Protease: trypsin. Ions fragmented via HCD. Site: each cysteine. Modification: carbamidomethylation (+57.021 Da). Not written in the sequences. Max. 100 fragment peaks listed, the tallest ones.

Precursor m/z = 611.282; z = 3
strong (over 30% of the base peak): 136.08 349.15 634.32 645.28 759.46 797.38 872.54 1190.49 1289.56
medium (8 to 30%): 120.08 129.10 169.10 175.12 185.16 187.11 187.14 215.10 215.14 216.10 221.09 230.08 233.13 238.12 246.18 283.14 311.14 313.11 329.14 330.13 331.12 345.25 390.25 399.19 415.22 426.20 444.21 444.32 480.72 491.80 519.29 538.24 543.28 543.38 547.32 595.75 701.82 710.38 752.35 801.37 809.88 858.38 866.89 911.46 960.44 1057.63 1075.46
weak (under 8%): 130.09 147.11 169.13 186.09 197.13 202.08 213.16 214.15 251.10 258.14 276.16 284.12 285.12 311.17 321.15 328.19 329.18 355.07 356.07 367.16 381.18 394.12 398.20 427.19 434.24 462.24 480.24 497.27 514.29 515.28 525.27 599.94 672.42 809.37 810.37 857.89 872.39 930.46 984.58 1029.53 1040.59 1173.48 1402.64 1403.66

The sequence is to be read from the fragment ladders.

A neutral mass of 1830.824 Da follows from the precursor at m/z 611.282 with charge 3+.

y series, C-terminal residue first, counted from water plus a proton (19.018):
y1 175.12: +156.10 = R
y3 390.25: +215.13 = tentatively K + S, order unknown
y4 519.29: +129.04 = E
y5 634.32: +115.03 = D
y6 797.38: +163.06 = Y
y7 960.44: +163.06 = Y
y8 1075.46: +115.02 = D
y9 1190.49: +115.03 = D
y10 1289.56: +99.07 = V
y11 1402.64: +113.08 = L/I
Delta (MH+ - last y): 429.19 = residues not identified by this step

For the b series, read from the N-terminus and start from a proton (1.007):
b2 215.10: +214.09 = tentatively D + V, order unknown
b3 329.14: +114.04 = N
b5 543.28: +214.14 = tentatively L/I + T, order unknown
b ion 872.39: +329.11 = residues not identified by this step

Between the cleavages of b 329.14 and y 1402.64, by the precursor mass: 101.06 = T

From these steps alone: (214.09 Da)NTLVDDYYDE(215.13 Da)R. Read L as L or I.

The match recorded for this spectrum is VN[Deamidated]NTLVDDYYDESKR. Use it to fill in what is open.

Gap 214.09 -> VN[Deamidated] (214.095)
Gap 215.13 -> SK (215.127)
Total: 1830.827 Da calculated, 1830.824 Da from the precursor.

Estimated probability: 98%
Assigned peaks:
136.08	immonium Y
175.12	y1
185.16	internal LV-CO
187.11	a2
187.14	internal TL-CO
197.13	internal TL-H2O
202.08	internal N[Deamidated]N-CO
213.16	internal LV
215.10	b2
215.14	internal TL
216.10	internal NT
230.08	internal N[Deamidated]N
311.14	b3-H2O
311.17	internal NTL-H2O
313.11	internal N[Deamidated]NT-H2O
328.19	internal LVD
329.14	b3
329.18	internal NTL
330.13	internal VDD
331.12	internal N[Deamidated]NT
390.25	y3
394.12	internal DDY
399.19	y6(2+)
444.21	internal N[Deamidated]NTL
480.72	y7(2+)
515.28	a5
519.29	y4
525.27	b5-H2O
538.24	y8(2+)
543.28	b5
595.75	y9(2+)
634.32	y5
645.28	y10(2+)
701.82	y11(2+)
752.35	y12(2+)
797.38	y6
809.37	y13(2+)
809.88	y13(2+) 13C
857.89	y14-H2O(2+)
858.38	y14-NH3(2+)
866.89	y14(2+)
872.39	b8
960.44	y7
1075.46	y8
1173.48	y9-NH3
1190.49	y9
1289.56	y10
1402.64	y11